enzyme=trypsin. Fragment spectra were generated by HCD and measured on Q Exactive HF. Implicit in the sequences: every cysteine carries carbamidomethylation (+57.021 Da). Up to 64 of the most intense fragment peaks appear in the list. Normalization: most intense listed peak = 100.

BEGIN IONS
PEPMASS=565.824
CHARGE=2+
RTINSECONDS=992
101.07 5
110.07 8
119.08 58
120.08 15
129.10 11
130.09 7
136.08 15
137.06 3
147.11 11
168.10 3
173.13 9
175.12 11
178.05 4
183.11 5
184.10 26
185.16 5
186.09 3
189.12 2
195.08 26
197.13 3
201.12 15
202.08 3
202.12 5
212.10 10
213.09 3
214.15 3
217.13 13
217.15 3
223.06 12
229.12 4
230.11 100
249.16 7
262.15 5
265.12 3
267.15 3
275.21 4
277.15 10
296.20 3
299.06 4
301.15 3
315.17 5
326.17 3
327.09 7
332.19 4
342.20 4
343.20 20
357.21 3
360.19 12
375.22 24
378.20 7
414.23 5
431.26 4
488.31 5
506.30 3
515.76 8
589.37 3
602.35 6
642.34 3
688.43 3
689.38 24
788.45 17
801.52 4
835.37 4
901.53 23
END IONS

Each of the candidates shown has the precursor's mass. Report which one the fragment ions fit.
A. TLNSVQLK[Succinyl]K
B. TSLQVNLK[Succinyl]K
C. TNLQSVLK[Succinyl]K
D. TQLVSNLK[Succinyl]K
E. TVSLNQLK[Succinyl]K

Answer D: TQLVSNLK[Succinyl]K.

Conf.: near certain, 99%
Marked peaks: 101.07 imm(Q) | 129.10 y1-H2O | 130.09 y1-NH3 | 147.11 y1 | 202.08 int. SN | 202.12 a2 | 212.10 b2-H2O | 213.09 b2-NH3 | 230.11 b2 | 301.15 int. VSN | 315.17 int. SNL | 326.17 b3-NH3 | 342.20 int. LK[Succinyl] | 343.20 b3 | 357.21 y2-H2O | 375.22 y2 | 414.23 int. LVSN | 488.31 y3 | 506.30 y8-H2O^2 | 602.35 y4 | 689.38 y5 | 788.45 y6 | 901.53 y7